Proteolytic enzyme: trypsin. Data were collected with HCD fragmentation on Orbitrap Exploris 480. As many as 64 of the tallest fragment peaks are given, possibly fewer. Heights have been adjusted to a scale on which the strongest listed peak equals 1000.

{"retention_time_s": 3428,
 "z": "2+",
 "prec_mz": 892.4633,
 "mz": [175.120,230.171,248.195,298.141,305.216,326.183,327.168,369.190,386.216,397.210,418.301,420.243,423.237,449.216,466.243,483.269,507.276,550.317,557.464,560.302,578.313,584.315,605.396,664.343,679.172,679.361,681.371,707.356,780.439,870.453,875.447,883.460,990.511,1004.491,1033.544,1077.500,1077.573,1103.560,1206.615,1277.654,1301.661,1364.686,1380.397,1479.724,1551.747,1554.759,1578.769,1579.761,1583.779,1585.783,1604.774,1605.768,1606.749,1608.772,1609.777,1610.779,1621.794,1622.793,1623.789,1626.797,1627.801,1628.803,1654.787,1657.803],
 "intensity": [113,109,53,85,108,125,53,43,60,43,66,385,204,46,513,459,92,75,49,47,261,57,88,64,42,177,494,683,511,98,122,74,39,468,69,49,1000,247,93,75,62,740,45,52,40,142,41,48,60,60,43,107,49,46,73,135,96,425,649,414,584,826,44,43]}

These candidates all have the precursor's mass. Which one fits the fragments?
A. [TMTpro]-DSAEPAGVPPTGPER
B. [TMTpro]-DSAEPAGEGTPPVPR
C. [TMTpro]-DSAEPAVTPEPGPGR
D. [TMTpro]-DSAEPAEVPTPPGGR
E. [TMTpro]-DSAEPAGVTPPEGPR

[TMTpro]-DSAEPAEVPTPPGGR, choice D.

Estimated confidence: 0.99
Marked peaks: 175.120 [y1]; 298.141 [internal-AEP]; 305.216 [cleaved tag]; 369.190 [y4-NH3]; 386.216 [y4]; 397.210 [internal-PAEV]; 420.243 [b1]; 466.243 [y5-NH3]; 483.269 [y5]; 507.276 [b2]; 550.317 [a3]; 560.302 [b3-H2O]; 578.313 [b3]; 584.315 [y6]; 664.343 [y7-NH3]; 679.361 [a4]; 681.371 [y7]; 707.356 [b4]; 780.439 [y8]; 875.447 [b6]; 883.460 [p-H2O(2+)]; 1004.491 [b7]; 1077.573 [y11]; 1103.560 [b8]; 1206.615 [y12]; 1277.654 [y13]; 1301.661 [b10]; 1364.686 [y14]